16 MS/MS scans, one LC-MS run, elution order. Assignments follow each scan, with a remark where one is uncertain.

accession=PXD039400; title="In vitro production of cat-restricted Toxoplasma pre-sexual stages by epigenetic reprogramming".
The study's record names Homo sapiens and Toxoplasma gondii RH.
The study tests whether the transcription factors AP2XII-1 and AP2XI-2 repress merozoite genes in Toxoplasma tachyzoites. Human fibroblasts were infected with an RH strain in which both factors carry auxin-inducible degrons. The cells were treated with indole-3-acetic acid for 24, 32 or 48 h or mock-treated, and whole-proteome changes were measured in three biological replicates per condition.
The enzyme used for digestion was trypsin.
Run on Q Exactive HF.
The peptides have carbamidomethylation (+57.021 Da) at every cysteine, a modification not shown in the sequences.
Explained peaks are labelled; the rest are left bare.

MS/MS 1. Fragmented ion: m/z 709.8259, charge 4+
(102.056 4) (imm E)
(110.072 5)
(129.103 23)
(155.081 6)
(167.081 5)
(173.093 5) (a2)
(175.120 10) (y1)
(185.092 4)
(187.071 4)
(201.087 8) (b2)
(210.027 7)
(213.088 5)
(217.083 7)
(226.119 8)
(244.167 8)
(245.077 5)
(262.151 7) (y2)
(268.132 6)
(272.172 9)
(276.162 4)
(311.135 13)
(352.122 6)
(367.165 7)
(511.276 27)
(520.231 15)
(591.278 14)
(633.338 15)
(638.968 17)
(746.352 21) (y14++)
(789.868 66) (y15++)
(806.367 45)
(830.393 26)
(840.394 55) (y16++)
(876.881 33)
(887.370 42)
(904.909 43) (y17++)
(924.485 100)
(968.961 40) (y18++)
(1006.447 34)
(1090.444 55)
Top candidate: AENGDVEGKQETSATVEEERETGGASR
ID confidence: 90%
Mass error: -0.3 ppm | Matched intensity: 32% | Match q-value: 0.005 | Protein match: Programmed cell death protein 2, c-terminal domain-containing protein (BN1205_013450, A0A125YX89) | Position in protein: 479-505 | Observed mass: 2835.274 Da | Stretches of unproven order: A1-E2, N3-K9, A14-A25

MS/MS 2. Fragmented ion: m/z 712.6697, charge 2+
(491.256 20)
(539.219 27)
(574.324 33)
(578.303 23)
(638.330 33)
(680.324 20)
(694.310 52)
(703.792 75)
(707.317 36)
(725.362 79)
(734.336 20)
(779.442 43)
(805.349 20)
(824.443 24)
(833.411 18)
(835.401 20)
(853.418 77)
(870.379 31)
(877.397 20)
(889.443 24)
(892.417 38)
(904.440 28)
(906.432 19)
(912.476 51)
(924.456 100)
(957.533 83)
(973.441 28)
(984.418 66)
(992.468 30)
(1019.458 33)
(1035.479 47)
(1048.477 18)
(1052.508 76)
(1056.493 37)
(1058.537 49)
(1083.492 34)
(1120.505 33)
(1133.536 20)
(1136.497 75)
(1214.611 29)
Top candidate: not identified
Observed mass: 1423.325 Da

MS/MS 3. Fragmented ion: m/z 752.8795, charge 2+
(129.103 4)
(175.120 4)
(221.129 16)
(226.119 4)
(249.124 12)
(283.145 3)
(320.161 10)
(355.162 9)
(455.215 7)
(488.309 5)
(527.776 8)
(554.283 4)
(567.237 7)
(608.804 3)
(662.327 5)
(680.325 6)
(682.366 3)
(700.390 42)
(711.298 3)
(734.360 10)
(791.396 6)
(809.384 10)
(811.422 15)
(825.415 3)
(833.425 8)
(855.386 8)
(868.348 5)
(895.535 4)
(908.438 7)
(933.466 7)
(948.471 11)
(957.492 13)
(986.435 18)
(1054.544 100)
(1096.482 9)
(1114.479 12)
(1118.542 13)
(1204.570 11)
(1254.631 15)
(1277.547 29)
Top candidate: no peptide assigned
Observed mass: 1503.744 Da
Part of the spectrum fits: TFAEPEQPDIEVK/2 at m/z 751.88, with 249.124 b2 | 320.161 b3 | 488.309 y4 | 700.390 y6 | 957.492 y8 | 1054.544 y9

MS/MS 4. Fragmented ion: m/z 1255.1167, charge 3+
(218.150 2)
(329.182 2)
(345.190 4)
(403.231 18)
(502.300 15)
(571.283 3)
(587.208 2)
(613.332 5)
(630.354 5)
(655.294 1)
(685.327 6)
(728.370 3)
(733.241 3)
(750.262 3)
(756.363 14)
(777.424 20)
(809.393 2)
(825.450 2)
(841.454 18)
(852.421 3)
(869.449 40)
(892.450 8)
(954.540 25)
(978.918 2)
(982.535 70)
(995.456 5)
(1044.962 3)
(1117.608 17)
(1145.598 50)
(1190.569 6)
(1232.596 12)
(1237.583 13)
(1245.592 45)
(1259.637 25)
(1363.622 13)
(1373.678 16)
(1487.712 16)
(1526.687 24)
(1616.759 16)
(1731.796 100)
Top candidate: unidentified
Observed mass: 3762.328 Da

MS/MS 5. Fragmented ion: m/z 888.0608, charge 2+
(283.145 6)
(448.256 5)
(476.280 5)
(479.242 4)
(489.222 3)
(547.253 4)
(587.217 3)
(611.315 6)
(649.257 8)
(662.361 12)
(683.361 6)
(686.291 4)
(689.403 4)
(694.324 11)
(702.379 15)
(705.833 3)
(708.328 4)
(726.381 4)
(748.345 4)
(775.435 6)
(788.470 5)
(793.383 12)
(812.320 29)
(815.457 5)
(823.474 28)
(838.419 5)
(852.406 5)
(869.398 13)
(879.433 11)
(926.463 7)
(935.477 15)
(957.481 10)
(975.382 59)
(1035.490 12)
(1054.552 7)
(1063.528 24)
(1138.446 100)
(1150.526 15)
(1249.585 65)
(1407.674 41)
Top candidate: no peptide assigned
Observed mass: 1774.107 Da

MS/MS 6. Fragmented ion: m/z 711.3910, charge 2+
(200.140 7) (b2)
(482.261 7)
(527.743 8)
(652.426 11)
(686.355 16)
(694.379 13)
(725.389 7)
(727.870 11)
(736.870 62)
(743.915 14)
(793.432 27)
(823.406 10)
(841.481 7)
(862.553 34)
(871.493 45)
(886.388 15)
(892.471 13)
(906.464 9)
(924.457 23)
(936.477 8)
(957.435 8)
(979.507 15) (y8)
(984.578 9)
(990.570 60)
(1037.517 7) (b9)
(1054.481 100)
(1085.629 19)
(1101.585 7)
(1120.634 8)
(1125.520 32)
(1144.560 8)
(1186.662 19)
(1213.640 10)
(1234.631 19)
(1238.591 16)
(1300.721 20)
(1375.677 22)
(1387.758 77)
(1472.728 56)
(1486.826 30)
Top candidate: KARSCSLSFLPR
ID confidence: 60%
Observed mass: 1420.767 Da
Likely co-fragmented peptide: IM[+15.9949]GLDLPSGGHLTHGFYTAK/3 at m/z 711.03, with 482.261 y4 | 686.355 y6 | 823.406 y7 | 924.457 y8 | 1375.677 y13 | 1472.728 y14

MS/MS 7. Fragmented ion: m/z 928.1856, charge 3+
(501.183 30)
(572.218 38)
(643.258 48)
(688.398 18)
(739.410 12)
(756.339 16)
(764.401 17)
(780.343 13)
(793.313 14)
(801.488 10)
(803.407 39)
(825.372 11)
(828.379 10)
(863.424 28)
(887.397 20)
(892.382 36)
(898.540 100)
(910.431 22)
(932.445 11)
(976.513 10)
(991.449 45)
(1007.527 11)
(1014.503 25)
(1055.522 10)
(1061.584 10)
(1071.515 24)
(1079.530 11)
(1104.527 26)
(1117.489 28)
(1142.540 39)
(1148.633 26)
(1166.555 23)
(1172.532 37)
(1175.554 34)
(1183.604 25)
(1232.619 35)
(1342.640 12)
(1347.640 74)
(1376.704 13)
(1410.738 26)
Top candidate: no reliable match
Observed mass: 2781.535 Da

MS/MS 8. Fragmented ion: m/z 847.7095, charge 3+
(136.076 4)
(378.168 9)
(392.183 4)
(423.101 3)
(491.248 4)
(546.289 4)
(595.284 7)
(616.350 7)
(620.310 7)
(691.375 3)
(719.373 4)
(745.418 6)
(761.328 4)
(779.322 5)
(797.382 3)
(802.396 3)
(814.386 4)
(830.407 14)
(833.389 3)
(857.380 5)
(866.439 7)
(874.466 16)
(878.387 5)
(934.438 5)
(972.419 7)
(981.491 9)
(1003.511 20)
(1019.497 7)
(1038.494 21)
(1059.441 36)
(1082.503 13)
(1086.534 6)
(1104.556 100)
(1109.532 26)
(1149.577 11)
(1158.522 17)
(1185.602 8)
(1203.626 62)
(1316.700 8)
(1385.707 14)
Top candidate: no peptide assigned
Observed mass: 2540.107 Da
Part of the spectrum fits: VDYLVTEEEINLTR/2 at m/z 847.44, with 378.168 b3 | 491.248 b4 | 745.418 y6 | 874.466 y7 | 1003.511 y8 | 1104.556 y9 | 1203.626 y10 | 1316.700 y11

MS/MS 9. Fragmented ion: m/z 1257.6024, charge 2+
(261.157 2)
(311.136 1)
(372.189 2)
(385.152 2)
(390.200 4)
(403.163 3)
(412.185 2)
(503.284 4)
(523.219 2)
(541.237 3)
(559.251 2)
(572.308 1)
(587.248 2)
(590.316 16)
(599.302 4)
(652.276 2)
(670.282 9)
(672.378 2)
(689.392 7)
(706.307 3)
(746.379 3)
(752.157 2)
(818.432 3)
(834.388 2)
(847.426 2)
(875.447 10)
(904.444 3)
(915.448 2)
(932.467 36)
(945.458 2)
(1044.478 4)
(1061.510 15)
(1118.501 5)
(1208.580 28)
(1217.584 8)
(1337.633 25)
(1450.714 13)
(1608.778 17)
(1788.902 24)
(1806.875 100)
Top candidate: unidentified
Observed mass: 2513.190 Da

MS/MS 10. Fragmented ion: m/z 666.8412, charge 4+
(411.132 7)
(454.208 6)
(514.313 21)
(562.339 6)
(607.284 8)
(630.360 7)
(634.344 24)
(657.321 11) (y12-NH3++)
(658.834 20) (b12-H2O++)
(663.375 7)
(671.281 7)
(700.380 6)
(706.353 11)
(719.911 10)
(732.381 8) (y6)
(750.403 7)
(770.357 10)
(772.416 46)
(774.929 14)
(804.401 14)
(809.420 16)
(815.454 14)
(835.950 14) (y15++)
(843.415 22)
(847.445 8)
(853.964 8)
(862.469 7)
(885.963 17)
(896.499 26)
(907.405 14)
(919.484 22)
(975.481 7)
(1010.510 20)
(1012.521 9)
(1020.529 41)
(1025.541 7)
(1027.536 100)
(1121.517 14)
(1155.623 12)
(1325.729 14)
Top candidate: NEAHQLSVDALRPPTAMTNAVSWR
ID confidence: 40%
Observed mass: 2663.336 Da
Likely co-fragmented peptide: DLGM[+15.9949]QIGLKPDNAWGIVR/3 at m/z 667.02, with 815.454 y7 | 1027.536 y9 | 1155.623 y10 | 1325.729 y12

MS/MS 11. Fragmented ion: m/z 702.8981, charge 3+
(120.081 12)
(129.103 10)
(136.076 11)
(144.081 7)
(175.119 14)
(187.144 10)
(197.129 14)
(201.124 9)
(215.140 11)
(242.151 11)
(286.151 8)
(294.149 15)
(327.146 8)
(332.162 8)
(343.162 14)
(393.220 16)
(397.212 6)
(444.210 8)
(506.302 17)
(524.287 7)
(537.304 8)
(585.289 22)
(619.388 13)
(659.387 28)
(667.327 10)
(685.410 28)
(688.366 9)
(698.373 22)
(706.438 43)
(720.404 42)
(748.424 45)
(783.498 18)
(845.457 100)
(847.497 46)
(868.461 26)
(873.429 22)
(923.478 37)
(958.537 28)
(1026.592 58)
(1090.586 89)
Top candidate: unassigned
Observed mass: 2105.672 Da

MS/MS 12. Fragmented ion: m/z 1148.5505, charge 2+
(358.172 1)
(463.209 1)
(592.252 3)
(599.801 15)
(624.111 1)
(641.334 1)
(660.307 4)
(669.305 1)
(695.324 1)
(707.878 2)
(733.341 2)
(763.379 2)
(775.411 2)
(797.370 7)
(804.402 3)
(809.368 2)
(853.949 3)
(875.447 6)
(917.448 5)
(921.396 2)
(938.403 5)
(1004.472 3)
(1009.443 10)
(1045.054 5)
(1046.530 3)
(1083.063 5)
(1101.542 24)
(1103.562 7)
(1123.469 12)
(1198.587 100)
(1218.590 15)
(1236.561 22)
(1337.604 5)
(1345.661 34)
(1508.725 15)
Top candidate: no reliable match
Observed mass: 2295.086 Da
Part of the spectrum fits: HTNVQDNEAGGITQQIGATYFPPEALVEQCR/3 at m/z 1148.55, with 463.209 y3 | 592.252 y4 | 804.402 y6 | 1101.542 y9 | 1123.469 b11 | 1198.587 y10 | 1236.561 b12 | 1337.604 b13 | 1345.661 y11 | 1508.725 y12

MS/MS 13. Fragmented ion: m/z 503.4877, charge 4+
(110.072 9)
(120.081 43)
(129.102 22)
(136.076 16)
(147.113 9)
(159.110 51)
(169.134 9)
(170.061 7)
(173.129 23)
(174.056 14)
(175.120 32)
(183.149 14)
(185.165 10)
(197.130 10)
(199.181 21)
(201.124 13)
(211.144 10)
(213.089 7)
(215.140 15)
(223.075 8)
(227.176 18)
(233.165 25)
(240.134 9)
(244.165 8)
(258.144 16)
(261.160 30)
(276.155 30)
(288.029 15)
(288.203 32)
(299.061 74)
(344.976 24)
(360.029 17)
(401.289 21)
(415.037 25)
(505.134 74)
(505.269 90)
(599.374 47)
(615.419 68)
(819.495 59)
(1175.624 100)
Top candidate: no reliable match
Observed mass: 2009.922 Da

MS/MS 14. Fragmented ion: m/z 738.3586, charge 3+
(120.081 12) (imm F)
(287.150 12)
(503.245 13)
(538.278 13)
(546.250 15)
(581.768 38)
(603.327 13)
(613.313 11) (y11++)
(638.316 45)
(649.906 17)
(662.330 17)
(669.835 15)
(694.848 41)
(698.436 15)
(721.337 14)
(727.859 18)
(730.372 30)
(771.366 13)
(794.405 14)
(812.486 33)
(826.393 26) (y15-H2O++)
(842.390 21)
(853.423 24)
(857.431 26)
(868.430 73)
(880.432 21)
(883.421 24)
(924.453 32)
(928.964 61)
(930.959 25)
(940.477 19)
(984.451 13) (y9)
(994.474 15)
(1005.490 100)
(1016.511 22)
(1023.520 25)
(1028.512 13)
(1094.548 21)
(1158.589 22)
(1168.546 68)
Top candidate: TLNQSSDELQLSMGNAMFVK
ID confidence: 45%
Observed mass: 2212.054 Da

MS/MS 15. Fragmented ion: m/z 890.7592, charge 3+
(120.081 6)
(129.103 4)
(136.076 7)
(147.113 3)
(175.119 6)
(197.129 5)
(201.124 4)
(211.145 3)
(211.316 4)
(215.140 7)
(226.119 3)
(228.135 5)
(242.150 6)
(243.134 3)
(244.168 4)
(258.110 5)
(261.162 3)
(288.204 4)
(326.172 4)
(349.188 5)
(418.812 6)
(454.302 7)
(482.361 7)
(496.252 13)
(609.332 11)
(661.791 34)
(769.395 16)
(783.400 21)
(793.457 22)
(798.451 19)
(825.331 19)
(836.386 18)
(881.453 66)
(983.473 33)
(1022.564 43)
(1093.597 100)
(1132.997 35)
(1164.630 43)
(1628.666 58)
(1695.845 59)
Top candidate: not identified
Observed mass: 2669.256 Da
Part of the spectrum fits: M[+15.9949]HPWAADPETIGALAATQLAIFSSR/3 at m/z 890.79, with 175.119 y1 | 496.252 y4 | 609.332 y5 | 793.457 y7 | 825.331 b7 | 1022.564 y9 | 1093.597 y10 | 1164.630 y11

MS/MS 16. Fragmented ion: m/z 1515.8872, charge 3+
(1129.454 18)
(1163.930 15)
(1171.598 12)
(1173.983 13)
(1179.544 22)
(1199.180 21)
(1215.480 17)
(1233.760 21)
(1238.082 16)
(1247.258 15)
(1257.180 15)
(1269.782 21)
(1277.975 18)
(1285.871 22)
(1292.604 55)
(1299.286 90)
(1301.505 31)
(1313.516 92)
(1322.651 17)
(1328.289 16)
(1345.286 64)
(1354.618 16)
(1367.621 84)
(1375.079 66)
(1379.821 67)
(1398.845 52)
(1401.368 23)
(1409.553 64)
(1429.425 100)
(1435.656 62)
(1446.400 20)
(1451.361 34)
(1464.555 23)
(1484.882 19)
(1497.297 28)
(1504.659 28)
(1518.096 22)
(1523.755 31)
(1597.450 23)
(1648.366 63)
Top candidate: unassigned
Observed mass: 4544.640 Da